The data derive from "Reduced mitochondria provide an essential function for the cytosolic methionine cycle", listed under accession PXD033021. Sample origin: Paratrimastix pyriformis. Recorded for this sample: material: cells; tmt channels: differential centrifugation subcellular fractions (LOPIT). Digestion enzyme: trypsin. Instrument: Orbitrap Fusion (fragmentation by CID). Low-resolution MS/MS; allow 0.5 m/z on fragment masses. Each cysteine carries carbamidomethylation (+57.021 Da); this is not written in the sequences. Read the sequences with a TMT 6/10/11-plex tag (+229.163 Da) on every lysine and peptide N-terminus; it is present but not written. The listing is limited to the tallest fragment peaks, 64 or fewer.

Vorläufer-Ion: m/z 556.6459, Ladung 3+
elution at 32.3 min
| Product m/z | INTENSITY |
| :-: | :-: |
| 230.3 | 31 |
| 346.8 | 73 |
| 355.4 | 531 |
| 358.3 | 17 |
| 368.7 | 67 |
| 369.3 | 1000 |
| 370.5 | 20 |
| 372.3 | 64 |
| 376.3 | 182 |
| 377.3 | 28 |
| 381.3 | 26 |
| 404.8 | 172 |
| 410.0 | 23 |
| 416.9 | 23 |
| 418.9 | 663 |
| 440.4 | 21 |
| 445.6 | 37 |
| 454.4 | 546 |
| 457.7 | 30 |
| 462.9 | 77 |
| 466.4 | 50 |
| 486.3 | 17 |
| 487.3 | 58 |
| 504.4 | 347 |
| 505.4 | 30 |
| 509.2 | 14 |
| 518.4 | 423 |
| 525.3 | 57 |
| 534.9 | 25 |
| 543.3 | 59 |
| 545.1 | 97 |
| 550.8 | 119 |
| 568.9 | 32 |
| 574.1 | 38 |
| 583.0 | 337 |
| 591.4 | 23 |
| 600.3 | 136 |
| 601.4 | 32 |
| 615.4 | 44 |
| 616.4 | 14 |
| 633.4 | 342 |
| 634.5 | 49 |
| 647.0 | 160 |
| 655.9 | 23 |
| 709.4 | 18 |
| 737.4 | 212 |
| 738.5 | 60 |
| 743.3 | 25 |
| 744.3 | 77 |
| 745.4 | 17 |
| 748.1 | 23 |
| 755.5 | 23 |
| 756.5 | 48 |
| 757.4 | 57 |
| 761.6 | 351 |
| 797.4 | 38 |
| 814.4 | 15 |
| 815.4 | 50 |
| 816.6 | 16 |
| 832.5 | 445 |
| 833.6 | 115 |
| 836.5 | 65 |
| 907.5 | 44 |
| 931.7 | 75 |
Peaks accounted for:
y1 +K 376.3
y2 +Q 504.4
y3 +E 633.4
y4 +Q 761.6
y5 +A 832.5
y5++ 416.9
y6++ +V 466.4
y7++ +H 534.9
y10++ +GQG 655.9
b3 +QGQ 543.3
b4 +G 600.3
b5 +H 737.4
b5++ 369.3
b6 +V 836.5
b7 +A 907.5
b7++ 454.4
b8++ +Q 518.4
b9++ +E 583.0
y2-NH3 487.3
y3-H2O 615.4
b6++ or y9+++ 418.9
b10++ or y10-H2O++ 647.0
p-H2O+++ 550.8
y1 M+1 377.3
y2 M+1 505.4
b4 M+1 601.4
y3-H2O M+1 616.4
y3 M+1 634.5
b5 M+1 738.5
y5 M+1 833.6
Assignment: QGQGHVAQEQK
Reliability: high
Precursor error: +0.1 ppm | Explained intensity: 75% | Bonds covered: 9 of 10 | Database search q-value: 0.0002 | From protein: Pyruvate:ferredoxin oxidoreductase (PAPYR_13313, A0ABQ8U3Y7) | Protein's organism: Paratrimastix pyriformis